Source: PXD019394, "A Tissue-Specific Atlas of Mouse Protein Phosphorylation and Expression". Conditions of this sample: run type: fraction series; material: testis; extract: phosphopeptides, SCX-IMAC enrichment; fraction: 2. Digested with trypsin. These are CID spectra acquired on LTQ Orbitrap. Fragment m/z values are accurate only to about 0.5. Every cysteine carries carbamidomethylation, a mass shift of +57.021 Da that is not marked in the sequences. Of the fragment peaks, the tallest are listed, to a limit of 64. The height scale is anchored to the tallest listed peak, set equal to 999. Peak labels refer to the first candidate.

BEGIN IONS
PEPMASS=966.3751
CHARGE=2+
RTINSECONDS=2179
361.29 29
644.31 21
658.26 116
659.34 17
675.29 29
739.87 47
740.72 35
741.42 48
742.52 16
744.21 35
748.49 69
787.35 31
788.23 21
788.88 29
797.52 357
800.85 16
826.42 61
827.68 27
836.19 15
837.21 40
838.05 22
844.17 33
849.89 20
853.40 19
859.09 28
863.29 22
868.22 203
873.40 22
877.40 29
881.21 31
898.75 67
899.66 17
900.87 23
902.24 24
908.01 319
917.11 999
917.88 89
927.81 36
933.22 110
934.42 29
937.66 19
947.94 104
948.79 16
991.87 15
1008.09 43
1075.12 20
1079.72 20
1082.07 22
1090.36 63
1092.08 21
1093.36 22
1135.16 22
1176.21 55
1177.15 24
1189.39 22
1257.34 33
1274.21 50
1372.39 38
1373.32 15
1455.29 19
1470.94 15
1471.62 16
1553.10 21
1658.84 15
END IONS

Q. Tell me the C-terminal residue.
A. Arginine (R)

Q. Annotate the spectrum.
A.
658.26	y6
826.42	y8 +PA
1090.36	y10 +PS[Phospho]
1257.34	y11 +S[Phospho]
1372.39	y12 +D
900.87	y16^2+
675.29	b6
1274.21	b11
787.35	y15-H3PO4^2+
744.21	b7-H3PO4
1008.09	b9-H3PO4
1176.21	b11-H3PO4
917.11	p-H3PO4^2+
659.34	y6 13C
1177.15	b11-H3PO4 13C
1373.32	y12 13C

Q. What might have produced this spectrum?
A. {"MEAEVDS[Phospho]PS[Phospho]PAPSLGER": "very high, 99%"}

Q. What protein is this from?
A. Chromodomain helicase DNA binding protein 3 (Chd3, B1AR17), residues 1645 to 1661.